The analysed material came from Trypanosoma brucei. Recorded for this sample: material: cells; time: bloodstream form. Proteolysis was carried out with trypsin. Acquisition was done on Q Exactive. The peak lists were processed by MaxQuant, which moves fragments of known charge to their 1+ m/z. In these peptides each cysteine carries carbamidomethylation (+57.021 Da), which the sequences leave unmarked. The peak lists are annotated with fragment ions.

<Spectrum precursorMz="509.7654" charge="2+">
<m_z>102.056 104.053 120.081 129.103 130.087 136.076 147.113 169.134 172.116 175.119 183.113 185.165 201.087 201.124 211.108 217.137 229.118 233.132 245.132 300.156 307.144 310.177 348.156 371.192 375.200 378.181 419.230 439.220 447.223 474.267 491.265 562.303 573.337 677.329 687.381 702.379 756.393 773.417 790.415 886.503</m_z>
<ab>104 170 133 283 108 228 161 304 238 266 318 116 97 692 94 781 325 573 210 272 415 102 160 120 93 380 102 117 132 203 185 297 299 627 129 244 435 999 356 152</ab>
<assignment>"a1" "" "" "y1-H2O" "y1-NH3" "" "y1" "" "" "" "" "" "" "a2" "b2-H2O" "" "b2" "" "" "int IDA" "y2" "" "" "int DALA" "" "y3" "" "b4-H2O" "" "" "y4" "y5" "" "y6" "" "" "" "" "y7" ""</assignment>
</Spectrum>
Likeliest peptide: EVIDALACK, very high
Calculated mass: 1017.5165 Da
Error: -0.2 ppm
Share of listed intensity explained: 41%
Backbone bonds with an ion: 7 of 8
Protein: Uncharacterized protein (Tb06.30P15.360, Q586H9)
Position in protein: 380-388
Species: Trypanosoma brucei
Observed mass: 1017.516 Da
Residues the ladder does not order: E1-V2